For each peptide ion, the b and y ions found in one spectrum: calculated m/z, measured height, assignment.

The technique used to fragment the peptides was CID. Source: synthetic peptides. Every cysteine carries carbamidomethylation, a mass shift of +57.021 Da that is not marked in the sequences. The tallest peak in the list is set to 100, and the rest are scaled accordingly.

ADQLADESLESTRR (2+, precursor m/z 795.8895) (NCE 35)
315.130 3 b3
331.220 1 y2
424.733 6 y7^2+
428.214 4 b4
432.268 1 y3
489.254 40 y8^2+
499.251 2 b5
519.300 9 y4
546.768 5 y9^2+
582.286 4 y10^2+
614.278 4 b6
638.828 6 y11^2+
648.342 2 y5
702.857 100 y12^2+
743.321 3 b7
760.371 3 y13^2+
761.426 2 y6
830.353 3 b8
848.458 8 y7
943.437 2 b9
977.501 14 y8
1072.479 2 b10
1092.528 1 y9
1159.511 1 b11
1163.565 1 y10
1260.559 1 b12
1276.649 1 y11
1416.660 7 b13

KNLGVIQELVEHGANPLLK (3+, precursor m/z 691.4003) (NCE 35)
207.129 1 b4^2+
243.145 6 b2
260.197 5 y2
313.205 1 b6^2+
328.211 1 y6^2+
356.229 4 b3
373.281 1 y3
377.235 1 b7^2+
413.251 2 b4
425.251 12 y8^2+
441.756 4 b8^2+
470.334 9 y4
489.772 4 y9^2+
498.298 4 b9^2+
512.319 6 b5
539.306 6 y10^2+
584.377 4 y5
612.353 5 b11^2+
625.403 11 b6
655.414 14 y6
660.370 7 y12^2+
680.883 17 b12^2+
709.394 4 b13^2+
712.435 22 y7
724.399 5 y13^2+
753.462 5 b7
780.941 21 y14^2+
801.934 16 b15^2+
830.475 5 y15^2+
849.494 18 y8
850.460 26 b16^2+
858.986 45 y16^2+
882.504 8 b8
907.002 13 b17^2+
915.528 57 y17^2+
963.544 25 b18^2+
972.549 100 y18^2+
978.537 21 y9
995.588 5 b9
1077.605 6 y10
1094.657 7 b10
1190.689 2 y11
1223.699 6 b11
1360.758 2 b12
1417.780 1 b13
1447.790 1 y13
1560.874 1 y14
1602.860 1 b15

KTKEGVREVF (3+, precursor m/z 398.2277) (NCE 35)
166.086 67 y1
230.150 4 b2
244.147 1 b4^2+
265.155 4 y2
322.192 4 b6^2+
325.187 1 y5^2+
353.698 2 y6^2+
358.245 1 b3
394.197 1 y3
400.243 2 b7^2+
464.764 8 b8^2+
482.267 5 y8^2+
487.287 1 b4
514.298 100 b9^2+
532.790 68 y9^2+
544.309 1 b5
550.298 8 y4
643.377 1 b6
649.367 1 y5
706.388 4 y6
799.478 1 b7
835.431 3 y7
928.521 1 b8
963.526 1 y8

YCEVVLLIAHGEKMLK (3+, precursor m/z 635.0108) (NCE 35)
196.122 1 y3^2+
260.170 1 y4^2+
260.197 1 y2
324.101 9 b2
353.202 1 y6^2+
391.237 1 y3
421.731 1 y7^2+
453.144 4 b3
457.250 1 y8^2+
513.792 2 y9^2+
519.332 1 y4
552.212 5 b4
570.334 3 y10^2+
599.818 2 b10^2+
626.876 8 y11^2+
648.375 1 y5
651.281 1 b5
676.410 17 y12^2+
705.396 2 y6
725.944 23 y13^2+
756.898 1 b13^2+
764.365 3 b6
790.466 100 y14^2+
822.418 2 b14^2+
842.455 3 y7
870.481 11 y15^2+
877.449 2 b7
878.960 2 b15^2+
913.492 1 y8
990.533 1 b8
1026.576 1 y9
1061.570 1 b9
1139.661 1 y10
1198.629 1 b10
1252.745 1 y11
1255.650 1 b11
1351.813 1 y12
1384.693 1 b12